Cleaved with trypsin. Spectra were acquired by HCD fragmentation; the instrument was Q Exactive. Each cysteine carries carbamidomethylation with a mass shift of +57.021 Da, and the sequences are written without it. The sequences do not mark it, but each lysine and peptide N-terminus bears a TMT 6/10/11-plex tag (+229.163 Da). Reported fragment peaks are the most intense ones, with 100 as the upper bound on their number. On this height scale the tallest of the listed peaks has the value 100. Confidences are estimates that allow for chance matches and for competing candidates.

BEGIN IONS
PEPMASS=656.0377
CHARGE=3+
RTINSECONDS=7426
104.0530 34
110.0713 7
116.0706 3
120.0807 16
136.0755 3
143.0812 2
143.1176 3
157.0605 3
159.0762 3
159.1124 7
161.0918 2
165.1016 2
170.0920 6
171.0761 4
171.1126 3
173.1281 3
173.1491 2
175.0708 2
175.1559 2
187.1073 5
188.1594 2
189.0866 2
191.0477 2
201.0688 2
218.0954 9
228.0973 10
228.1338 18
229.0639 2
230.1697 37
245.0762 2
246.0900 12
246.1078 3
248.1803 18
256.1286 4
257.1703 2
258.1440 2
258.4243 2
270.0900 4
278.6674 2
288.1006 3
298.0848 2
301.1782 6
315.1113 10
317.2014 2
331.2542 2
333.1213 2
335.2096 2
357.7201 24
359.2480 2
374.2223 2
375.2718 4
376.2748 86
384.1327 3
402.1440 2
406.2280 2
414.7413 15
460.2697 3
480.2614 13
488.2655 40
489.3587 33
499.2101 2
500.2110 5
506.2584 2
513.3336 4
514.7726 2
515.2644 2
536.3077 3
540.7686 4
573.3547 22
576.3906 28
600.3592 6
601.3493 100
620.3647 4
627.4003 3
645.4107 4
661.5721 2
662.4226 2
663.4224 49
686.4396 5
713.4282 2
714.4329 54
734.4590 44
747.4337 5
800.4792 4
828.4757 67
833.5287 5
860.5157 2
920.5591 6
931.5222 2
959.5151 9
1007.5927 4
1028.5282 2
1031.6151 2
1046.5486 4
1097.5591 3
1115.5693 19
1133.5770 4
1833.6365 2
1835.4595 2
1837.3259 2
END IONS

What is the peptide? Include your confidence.
SGNIINMSSVASSIK (99%)

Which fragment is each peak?
- 104.0530: Imm-M
- 143.1176: int. VA-CO
- 157.0605: int. SS-H2O
- 159.0762: int. AS
- 159.1124: int. SV-CO
- 171.1126: int. VA
- 175.0708: int. SS
- 187.1073: int. SV
- 218.0954: int. NM-CO
- 228.0973: int. ASS-H2O
- 228.1338: int. NI
- 230.1697: tag ion
- 246.0900: int. NM
- 246.1078: int. ASS
- 258.1440: int. SVA
- 315.1113: int. NMS-H2O
- 317.2014: b(1)
- 333.1213: int. NMS
- 359.2480: y(1)-NH3
- 374.2223: b(2)
- 376.2748: y(1)
- 460.2697: a(3)
- 488.2655: b(3)
- 489.3587: y(2)
- 573.3547: a(4)
- 576.3906: y(3)
- 601.3493: b(4)
- 645.4107: y(4)-H2O
- 663.4224: y(4)
- 686.4396: a(5)
- 714.4329: b(5)
- 734.4590: y(5)
- 800.4792: a(6)
- 828.4757: b(6)
- 833.5287: y(6)
- 920.5591: y(7)
- 931.5222: a(7)
- 959.5151: b(7)
- 1007.5927: y(8)
- 1028.5282: b(8)-H2O
- 1046.5486: b(8)
- 1115.5693: b(9)-H2O
- 1133.5770: b(9)

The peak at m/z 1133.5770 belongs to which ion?
At m/z 1133.5770: b(9), corresponding to the first 9 residues (SGNIINMSS), charge 1+.

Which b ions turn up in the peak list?
b1, b2, b3, b4, b5, b6, b7, b8 and b9.

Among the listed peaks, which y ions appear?
y1, y2, y3, y4, y5, y6, y7 and y8.

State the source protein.
Dehydrogenase/reductase SDR family member 6 (Bdh2, Q8JZV9), residues 125 to 139.